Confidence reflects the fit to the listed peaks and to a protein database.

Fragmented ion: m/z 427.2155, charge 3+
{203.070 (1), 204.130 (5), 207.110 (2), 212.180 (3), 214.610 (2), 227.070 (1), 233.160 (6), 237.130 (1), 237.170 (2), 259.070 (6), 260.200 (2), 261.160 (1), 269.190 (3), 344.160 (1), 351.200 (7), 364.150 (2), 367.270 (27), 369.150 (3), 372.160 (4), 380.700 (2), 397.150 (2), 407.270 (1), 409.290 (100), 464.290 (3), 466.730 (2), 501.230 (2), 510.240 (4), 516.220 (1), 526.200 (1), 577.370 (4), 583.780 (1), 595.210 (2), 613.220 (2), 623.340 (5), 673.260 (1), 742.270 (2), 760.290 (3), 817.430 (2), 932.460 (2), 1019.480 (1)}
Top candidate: LFSDGHSEFLK
How sure: 90%
Modifications: none | Molecular formula: C59H86N14O18 | Theoretical neutral mass: 1278.6245 Da | Precursor error: +0.2 ppm | Share of listed intensity explained: 11% | Bonds covered: 8 of 10 | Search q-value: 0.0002 | From protein: Protein disulfide-isomerase A3 (Pdia3, P11598) | Location: 163-173 | Taxon: Rattus norvegicus | Neutral mass: 1278.625 Da | Termini: one end was not made by the enzyme | Order not fixed by the main ion series: S7-E8, L10-K11
Peak labels:
{203.070 (1) (n/a), 204.130 (5) (n/a), 207.110 (2) (n/a), 212.180 (3) (n/a), 214.610 (2) (n/a), 227.070 (1) (n/a), 233.160 (6) (n/a), 237.130 (1) (n/a), 237.170 (2) (n/a), 259.070 (6) (n/a), 260.200 (2) (y2), 261.160 (1) (b2), 269.190 (3) (n/a), 344.160 (1) (n/a), 351.200 (7) (n/a), 364.150 (2) (n/a), 367.270 (27) (n/a), 369.150 (3) (n/a), 372.160 (4) (n/a), 380.700 (2) (y6(2+)), 397.150 (2) (n/a), 407.270 (1) (y3), 409.290 (100) (n/a), 464.290 (3) (n/a), 466.730 (2) (y8(2+)), 501.230 (2) (y9-H2O(2+)), 510.240 (4) (y9(2+)), 516.220 (1) (n/a), 526.200 (1) (n/a), 577.370 (4) (n/a), 583.780 (1) (y10(2+)), 595.210 (2) (n/a), 613.220 (2) (n/a), 623.340 (5) (y5), 673.260 (1) (n/a), 742.270 (2) (n/a), 760.290 (3) (n/a), 817.430 (2) (y7), 932.460 (2) (y8), 1019.480 (1) (y9)}

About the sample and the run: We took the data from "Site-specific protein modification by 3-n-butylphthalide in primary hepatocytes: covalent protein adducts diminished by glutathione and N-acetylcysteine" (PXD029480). The sample analysed here came from Rattus norvegicus. The study compares the hepatotoxicity of 3-n-butylphthalide and its major metabolites in primary human and rat hepatocytes, and maps covalent protein adducts formed by the reactive metabolite 3-OH-NBP. It also tests whether glutathione or N-acetylcysteine reduces these adducts. The single deposited run appears to be a control sample from rat hepatocytes. Peptides were generated by digestion with trypsin. The instrument in this experiment was Q Exactive HF-X.